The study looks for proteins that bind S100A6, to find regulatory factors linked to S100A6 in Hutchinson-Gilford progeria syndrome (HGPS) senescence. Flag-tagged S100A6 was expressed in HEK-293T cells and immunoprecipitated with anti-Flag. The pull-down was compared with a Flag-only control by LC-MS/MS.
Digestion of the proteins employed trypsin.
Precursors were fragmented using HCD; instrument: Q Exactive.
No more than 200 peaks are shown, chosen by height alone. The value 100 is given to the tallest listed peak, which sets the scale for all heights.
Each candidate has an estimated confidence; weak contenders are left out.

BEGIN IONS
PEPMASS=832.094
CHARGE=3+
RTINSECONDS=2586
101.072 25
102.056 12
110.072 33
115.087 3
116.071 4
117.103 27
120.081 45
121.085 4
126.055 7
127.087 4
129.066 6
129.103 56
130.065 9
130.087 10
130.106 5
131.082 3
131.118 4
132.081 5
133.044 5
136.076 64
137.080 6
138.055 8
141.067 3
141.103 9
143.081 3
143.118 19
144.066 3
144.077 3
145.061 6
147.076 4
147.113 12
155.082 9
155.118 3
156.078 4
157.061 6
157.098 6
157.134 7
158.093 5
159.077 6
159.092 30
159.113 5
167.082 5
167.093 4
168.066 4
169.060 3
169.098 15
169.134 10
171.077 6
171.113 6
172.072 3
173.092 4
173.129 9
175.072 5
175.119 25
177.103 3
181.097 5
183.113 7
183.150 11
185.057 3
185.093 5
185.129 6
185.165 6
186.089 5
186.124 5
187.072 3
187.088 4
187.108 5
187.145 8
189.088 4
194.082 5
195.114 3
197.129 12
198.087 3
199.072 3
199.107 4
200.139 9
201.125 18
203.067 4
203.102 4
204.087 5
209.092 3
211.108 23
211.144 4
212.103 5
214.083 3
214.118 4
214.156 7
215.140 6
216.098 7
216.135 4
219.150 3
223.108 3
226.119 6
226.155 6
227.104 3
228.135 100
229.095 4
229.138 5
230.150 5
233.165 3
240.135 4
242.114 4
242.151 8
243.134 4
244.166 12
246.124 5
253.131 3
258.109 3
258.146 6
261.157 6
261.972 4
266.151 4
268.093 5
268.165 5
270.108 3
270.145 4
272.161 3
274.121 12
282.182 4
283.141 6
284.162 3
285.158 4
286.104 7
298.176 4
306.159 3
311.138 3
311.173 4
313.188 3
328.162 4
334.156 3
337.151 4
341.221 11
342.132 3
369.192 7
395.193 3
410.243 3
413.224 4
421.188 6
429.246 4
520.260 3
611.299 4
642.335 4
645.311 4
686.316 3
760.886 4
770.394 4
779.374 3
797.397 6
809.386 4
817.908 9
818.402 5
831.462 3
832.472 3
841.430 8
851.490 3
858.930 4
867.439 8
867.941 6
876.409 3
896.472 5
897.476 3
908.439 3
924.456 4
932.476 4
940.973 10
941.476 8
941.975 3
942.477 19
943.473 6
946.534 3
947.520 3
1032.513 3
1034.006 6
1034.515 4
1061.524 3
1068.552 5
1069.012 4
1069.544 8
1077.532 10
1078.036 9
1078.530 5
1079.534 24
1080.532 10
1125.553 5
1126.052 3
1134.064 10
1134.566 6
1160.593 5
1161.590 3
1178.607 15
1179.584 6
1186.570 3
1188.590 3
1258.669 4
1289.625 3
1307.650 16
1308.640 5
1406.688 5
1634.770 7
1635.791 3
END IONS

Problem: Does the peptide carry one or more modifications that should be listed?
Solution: Modifications to report: none.

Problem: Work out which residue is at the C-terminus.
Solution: Arginine (R).

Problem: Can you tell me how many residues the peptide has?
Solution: It has 21 residues.

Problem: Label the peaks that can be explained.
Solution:
175.119 → y1
413.224 → y3
642.335 → y5
770.394 → y6
841.430 → y7
942.477 → y8
1079.534 → y9
1178.607 → y10
1307.650 → y11
760.886 → y13^2
817.908 → y14^2
867.439 → y15^2
940.973 → y16^2
1034.006 → y17^2
1077.532 → y18^2
1134.064 → y19^2
228.135 → b2
341.221 → b3
1160.593 → b20^2
158.093 → y1-NH3
924.456 → y8-H2O
1061.524 → y9-H2O
1289.625 → y11-H2O
809.386 → y14-NH3^2
858.930 → y15-NH3^2
1069.012 → y18-NH3^2
1125.553 → y19-NH3^2
211.108 → b2-NH3
410.243 → b4-H2O
1032.513 → b18-H2O^2
200.139 → a2
328.162 → int. VNN
421.188 → int. SWF
520.260 → int. SWFV
101.072 → Q immonium
102.056 → E immonium
110.072 → H immonium
120.081 → F immonium
159.092 → W immonium
121.085 → F immonium isotope
229.138 → b2 isotope
867.941 → y15^2 isotope
941.476 → y16^2 isotope
941.975 → y16^2 2nd isotope
943.473 → y8 isotope
1034.515 → y17^2 isotope
1078.036 → y18^2 isotope
1078.530 → y18^2 2nd isotope
1080.532 → y9 isotope
1126.052 → y19-NH3^2 isotope
1134.566 → y19^2 isotope

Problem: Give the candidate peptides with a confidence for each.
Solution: VQISWFVNNVEVHTAQTQTHR
Probability: 0.99

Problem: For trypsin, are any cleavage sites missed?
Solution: None present.